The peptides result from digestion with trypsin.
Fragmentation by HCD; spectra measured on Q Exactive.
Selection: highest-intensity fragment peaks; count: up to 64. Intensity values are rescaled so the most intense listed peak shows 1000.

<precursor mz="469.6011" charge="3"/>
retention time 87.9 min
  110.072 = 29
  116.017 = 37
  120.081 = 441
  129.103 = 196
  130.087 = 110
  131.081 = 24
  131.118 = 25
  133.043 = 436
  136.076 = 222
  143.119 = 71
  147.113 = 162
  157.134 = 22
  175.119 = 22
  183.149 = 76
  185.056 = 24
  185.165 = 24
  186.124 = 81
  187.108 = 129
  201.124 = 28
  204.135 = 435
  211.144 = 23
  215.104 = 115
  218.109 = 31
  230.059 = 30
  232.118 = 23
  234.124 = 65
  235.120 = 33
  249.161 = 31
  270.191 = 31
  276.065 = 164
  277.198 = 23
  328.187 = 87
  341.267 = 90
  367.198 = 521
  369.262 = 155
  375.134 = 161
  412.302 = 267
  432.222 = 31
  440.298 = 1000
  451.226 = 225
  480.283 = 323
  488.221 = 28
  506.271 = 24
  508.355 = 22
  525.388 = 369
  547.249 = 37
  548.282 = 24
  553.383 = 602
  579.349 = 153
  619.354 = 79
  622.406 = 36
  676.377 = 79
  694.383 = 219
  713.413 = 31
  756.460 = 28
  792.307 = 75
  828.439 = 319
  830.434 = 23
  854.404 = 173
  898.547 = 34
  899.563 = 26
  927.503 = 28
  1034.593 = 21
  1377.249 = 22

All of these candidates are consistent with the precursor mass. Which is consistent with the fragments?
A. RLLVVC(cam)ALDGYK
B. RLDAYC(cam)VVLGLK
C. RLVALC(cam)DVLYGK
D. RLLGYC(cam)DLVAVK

C
Per candidate, the matched b and y ions number 3 for A, 2 for B, 15 for C and 3 for D.

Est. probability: 0.99
Assignments:
- y1-H2O, 129.103
- y1-NH3, 130.087
- immonium C(cam), 133.043
- immonium Y, 136.076
- y1, 147.113
- y2-H2O, 186.124
- y2-NH3, 187.108
- y2, 204.135
- internal DV, 215.104
- b2, 270.191
- internal C(cam)D, 276.065
- b5(2+), 277.198
- internal DVL, 328.187
- a3, 341.267
- y3, 367.198
- b3, 369.262
- internal C(cam)DV, 375.134
- a4, 412.302
- b4, 440.298
- y4, 480.283
- internal LC(cam)DV, 488.221
- a5, 525.388
- b5, 553.383
- y5, 579.349
- y6, 694.383
- b6, 713.413
- b7, 828.439
- y7, 854.404
- b8, 927.503